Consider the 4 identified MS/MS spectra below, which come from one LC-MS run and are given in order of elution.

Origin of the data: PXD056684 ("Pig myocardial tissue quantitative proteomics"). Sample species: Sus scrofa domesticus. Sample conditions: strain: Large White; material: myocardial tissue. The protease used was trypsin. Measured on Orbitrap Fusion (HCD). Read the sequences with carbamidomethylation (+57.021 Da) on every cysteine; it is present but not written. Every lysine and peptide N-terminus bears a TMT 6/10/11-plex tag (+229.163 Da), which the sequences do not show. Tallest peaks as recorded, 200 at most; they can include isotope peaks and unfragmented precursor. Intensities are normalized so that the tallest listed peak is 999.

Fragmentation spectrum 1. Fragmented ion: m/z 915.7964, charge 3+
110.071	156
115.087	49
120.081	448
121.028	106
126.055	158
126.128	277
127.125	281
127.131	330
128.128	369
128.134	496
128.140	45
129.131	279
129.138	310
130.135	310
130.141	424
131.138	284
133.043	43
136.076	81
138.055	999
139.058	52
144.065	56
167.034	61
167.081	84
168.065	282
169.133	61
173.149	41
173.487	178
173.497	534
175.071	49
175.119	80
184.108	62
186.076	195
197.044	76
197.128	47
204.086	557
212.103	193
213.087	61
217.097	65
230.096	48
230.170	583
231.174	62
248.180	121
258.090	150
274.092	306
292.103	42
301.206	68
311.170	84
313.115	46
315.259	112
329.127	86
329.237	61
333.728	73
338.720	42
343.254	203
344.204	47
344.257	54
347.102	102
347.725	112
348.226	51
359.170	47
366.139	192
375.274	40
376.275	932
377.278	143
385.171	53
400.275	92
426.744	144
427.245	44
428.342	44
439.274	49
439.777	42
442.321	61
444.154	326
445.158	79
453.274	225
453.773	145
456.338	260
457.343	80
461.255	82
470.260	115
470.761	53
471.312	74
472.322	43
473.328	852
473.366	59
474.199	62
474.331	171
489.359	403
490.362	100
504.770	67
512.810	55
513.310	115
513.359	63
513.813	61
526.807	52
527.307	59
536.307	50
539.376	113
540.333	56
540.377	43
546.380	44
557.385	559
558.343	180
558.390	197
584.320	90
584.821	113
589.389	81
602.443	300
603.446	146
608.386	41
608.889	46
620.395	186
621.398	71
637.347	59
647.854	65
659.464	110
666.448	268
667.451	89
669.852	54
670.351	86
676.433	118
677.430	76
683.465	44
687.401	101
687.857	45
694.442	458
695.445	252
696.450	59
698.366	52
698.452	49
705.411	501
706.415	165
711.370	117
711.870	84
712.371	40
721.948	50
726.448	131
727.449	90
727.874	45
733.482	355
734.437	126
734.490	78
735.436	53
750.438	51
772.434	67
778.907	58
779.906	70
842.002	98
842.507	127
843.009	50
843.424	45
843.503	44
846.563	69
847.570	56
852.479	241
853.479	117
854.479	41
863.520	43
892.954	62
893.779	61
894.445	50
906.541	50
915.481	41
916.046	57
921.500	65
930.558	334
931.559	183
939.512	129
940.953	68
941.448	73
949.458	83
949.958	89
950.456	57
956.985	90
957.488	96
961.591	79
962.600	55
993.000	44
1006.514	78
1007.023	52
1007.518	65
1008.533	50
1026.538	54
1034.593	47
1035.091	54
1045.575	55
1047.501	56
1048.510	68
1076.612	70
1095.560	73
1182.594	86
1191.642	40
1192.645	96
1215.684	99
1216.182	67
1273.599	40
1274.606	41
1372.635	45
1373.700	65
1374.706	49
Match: AVASFFSSSCVPCADPVNFPK
Estimated confidence: 99%
Modified residues: only the fixed ones
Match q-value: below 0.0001
Assignments: 120.081 immonium F; 126.128 tag reporter; 127.125 tag reporter; 127.131 tag reporter; 128.128 tag reporter; 128.134 tag reporter; 128.140 tag reporter; 129.131 tag reporter; 129.138 tag reporter; 130.135 tag reporter; 130.141 tag reporter; 131.138 tag reporter; 133.043 immonium C(cam); 230.170 intact tag; 231.174 intact tag isotope; 301.206 b1; 311.170 internal-PVN; 329.127 internal-PCA; 347.102 internal-CAD; 359.170 internal-NFP; 376.275 y1; 377.278 y1 isotope; 400.275 b2; 444.154 internal-PCAD; 445.158 internal-PCAD isotope; 471.312 b3; 473.328 y2; 474.331 y2 isotope; 540.333 b4-H2O; 558.343 b4; 620.395 y3; 621.398 y3 isotope; 687.401 b5-H2O; 705.411 b5; 706.415 b5 isotope; 734.437 y4; 735.436 y4 isotope; 852.479 b6; 853.479 b6 isotope; 854.479 b6 2nd isotope; 921.500 b7-H2O; 930.558 y6; 931.559 y6 isotope; 939.512 b7; 1026.538 b8; 1095.560 b9-H2O; 1273.599 b10; 1274.606 b10 isotope; 1373.700 y10; 1374.706 y10 isotope

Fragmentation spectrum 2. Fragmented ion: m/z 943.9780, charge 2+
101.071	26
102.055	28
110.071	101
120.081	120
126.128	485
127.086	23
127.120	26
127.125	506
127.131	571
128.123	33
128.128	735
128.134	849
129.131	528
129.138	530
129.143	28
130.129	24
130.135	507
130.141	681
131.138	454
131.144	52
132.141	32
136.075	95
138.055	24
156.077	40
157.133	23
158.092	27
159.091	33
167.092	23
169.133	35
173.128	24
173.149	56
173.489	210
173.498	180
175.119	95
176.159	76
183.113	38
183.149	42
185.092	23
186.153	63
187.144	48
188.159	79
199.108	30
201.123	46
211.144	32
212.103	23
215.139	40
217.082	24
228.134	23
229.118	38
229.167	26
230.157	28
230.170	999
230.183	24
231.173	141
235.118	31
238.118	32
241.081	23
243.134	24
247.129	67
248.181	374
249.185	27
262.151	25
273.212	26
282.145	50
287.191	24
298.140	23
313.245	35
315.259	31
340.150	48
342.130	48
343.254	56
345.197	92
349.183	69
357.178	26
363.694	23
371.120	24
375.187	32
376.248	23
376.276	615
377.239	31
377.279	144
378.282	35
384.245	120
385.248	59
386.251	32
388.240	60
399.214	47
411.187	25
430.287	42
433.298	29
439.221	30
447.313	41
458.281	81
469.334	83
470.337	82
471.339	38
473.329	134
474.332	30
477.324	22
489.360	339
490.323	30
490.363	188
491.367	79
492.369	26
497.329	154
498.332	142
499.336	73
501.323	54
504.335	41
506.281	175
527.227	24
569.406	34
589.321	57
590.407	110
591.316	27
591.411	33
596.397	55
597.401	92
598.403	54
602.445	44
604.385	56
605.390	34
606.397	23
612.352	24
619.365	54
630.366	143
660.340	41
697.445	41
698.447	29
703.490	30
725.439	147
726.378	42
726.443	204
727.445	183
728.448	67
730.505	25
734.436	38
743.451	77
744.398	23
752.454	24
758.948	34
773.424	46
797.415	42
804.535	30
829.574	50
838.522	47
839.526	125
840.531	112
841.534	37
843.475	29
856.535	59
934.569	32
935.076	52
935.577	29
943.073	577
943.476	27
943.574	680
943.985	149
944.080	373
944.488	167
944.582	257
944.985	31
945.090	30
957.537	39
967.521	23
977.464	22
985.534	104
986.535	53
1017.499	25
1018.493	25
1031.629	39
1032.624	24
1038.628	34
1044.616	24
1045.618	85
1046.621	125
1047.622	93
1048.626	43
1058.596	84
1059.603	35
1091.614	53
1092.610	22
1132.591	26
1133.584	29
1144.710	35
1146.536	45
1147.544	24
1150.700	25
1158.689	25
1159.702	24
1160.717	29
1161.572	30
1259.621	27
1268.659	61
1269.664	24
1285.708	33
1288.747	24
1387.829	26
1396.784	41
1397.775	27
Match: DIMHALEAAIEDSSR
Estimated confidence: 90%
Modified residues: only the fixed ones
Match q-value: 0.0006
Assignments: 102.055 immonium E; 110.071 immonium H; 126.128 tag reporter; 127.120 tag reporter; 127.125 tag reporter; 127.131 tag reporter; 128.123 tag reporter; 128.128 tag reporter; 128.134 tag reporter; 129.131 tag reporter; 129.138 tag reporter; 129.143 tag reporter; 130.129 tag reporter; 130.135 tag reporter; 130.141 tag reporter; 131.138 tag reporter; 131.144 tag reporter; 132.141 tag reporter isotope; 158.092 y1-NH3; 175.119 y1; 230.170 intact tag; 231.173 intact tag isotope; 262.151 y2; 345.197 b1; 349.183 y3; 430.287 a2; 458.281 b2; 589.321 b3; 591.316 b9++; 726.378 b4; 797.415 b5; 1161.572 y11

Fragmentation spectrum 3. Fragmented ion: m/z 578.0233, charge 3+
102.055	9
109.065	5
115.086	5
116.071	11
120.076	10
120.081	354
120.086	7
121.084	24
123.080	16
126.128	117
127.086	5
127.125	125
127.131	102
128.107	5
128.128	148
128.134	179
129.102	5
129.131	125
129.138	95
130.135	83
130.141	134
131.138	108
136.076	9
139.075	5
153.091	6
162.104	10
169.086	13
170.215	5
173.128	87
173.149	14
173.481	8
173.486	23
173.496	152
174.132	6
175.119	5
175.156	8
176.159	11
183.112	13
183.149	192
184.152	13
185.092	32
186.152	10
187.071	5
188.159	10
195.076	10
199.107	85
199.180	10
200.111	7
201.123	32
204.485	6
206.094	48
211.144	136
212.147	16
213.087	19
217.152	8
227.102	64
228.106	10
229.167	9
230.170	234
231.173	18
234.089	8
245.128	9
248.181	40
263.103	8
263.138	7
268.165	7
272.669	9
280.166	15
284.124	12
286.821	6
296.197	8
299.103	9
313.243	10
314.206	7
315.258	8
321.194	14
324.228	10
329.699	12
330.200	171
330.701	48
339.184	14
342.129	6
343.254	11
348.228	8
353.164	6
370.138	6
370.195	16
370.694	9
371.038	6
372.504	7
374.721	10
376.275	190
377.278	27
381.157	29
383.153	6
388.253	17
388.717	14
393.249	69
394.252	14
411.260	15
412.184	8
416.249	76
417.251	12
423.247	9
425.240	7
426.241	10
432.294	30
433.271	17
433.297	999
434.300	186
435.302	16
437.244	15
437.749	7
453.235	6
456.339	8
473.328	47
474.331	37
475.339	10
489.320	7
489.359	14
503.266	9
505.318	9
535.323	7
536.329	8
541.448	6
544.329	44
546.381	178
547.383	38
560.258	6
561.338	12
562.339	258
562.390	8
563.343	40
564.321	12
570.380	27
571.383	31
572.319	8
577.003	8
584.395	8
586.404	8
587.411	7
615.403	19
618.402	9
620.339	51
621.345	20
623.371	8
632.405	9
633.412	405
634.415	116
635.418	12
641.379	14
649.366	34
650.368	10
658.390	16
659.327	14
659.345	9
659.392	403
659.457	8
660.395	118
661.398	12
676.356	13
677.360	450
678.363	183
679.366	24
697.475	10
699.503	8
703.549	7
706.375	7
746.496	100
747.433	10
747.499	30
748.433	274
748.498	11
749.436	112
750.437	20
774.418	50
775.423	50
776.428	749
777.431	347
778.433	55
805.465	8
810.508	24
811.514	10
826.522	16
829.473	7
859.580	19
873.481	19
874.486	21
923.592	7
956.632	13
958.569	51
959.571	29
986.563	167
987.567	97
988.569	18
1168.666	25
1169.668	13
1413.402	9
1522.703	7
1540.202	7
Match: WFGGVPLISLGK
Estimated confidence: 99%
Modified residues: only the fixed ones
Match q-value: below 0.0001
Assignments: 120.081 immonium F; 121.084 immonium F isotope; 126.128 tag reporter; 127.125 tag reporter; 127.131 tag reporter; 128.128 tag reporter; 128.134 tag reporter; 129.131 tag reporter; 129.138 tag reporter; 130.135 tag reporter; 130.141 tag reporter; 131.138 tag reporter; 173.128 internal-IS-CO; 183.112 internal-IS-H2O; 183.149 internal-PL-CO; 184.152 internal-PL-CO isotope; 201.123 internal-IS; 211.144 internal-PL; 212.147 internal-PL isotope; 217.152 y2++; 230.170 intact tag; 231.173 intact tag isotope; 296.197 internal-LIS-H2O; 314.206 internal-LIS; 324.228 internal-PLI; 376.275 y1; 377.278 y1 isotope; 388.253 a1; 411.260 internal-PLIS; 416.249 b1; 417.251 b1 isotope; 433.297 y2; 434.300 y2 isotope; 435.302 y2 2nd isotope; 535.323 a2; 546.381 y3; 547.383 y3 isotope; 615.403 y4-H2O; 620.339 b3; 621.345 b3 isotope; 633.412 y4; 634.415 y4 isotope; 635.418 y4 2nd isotope; 649.366 a4; 650.368 a4 isotope; 659.345 b4-H2O; 677.360 b4; 678.363 b4 isotope; 679.366 b4 2nd isotope; 746.496 y5; 747.499 y5 isotope; 748.433 a5; 748.498 y5 2nd isotope; 749.436 a5 isotope; 750.437 a5 2nd isotope; 776.428 b5; 777.431 b5 isotope; 778.433 b5 2nd isotope; 859.580 y6; 873.481 b6; 874.486 b6 isotope; 956.632 y7; 958.569 a7; 959.571 a7 isotope; 986.563 b7; 987.567 b7 isotope; 988.569 b7 2nd isotope; 1168.666 b9-H2O; 1169.668 b9-H2O isotope

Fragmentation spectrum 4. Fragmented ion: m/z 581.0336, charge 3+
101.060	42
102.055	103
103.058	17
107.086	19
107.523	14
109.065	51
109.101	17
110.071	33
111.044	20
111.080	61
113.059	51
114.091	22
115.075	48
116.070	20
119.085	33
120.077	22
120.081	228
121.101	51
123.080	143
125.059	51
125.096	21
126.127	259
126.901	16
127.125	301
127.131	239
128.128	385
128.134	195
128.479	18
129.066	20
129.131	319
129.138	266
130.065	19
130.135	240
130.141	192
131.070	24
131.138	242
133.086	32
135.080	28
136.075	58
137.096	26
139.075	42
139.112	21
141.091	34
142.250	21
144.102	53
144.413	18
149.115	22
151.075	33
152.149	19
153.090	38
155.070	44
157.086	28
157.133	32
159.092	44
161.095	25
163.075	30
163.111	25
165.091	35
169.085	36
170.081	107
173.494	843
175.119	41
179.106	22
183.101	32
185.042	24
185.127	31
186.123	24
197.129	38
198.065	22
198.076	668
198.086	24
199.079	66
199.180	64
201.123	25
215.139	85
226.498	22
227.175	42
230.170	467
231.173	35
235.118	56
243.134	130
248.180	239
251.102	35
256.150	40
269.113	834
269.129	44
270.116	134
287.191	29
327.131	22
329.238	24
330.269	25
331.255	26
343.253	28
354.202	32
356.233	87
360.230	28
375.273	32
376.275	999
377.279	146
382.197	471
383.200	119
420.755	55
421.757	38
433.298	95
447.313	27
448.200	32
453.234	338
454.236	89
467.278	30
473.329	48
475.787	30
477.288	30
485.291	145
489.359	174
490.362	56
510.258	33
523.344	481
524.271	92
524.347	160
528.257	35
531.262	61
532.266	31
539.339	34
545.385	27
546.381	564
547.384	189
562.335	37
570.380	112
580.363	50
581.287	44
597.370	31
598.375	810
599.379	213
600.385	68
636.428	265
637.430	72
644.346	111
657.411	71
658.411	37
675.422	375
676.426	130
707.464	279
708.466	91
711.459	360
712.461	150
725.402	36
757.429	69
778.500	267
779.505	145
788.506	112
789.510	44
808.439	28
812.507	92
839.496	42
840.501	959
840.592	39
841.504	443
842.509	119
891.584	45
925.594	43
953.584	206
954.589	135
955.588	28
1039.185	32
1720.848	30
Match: GPTLIELLEGLK
Estimated confidence: 99%
Modified residues: only the fixed ones
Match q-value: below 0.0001
Assignments: 102.055 immonium E; 103.058 immonium E isotope; 126.127 tag reporter; 127.125 tag reporter; 127.131 tag reporter; 128.128 tag reporter; 128.134 tag reporter; 129.131 tag reporter; 129.138 tag reporter; 130.135 tag reporter; 130.141 tag reporter; 131.138 tag reporter; 230.170 intact tag; 231.173 intact tag isotope; 287.191 b1; 376.275 y1; 377.279 y1 isotope; 467.278 b3-H2O; 485.291 b3; 489.359 y2; 490.362 y2 isotope; 546.381 y3; 547.384 y3 isotope; 570.380 a4; 598.375 b4; 599.379 b4 isotope; 600.385 b4 2nd isotope; 657.411 y4-H2O; 658.411 y4-H2O isotope; 675.422 y4; 676.426 y4 isotope; 711.459 b5; 712.461 b5 isotope; 788.506 y5; 789.510 y5 isotope; 812.507 a6; 840.501 b6; 841.504 b6 isotope; 842.509 b6 2nd isotope; 925.594 a7; 953.584 b7; 954.589 b7 isotope; 955.588 b7 2nd isotope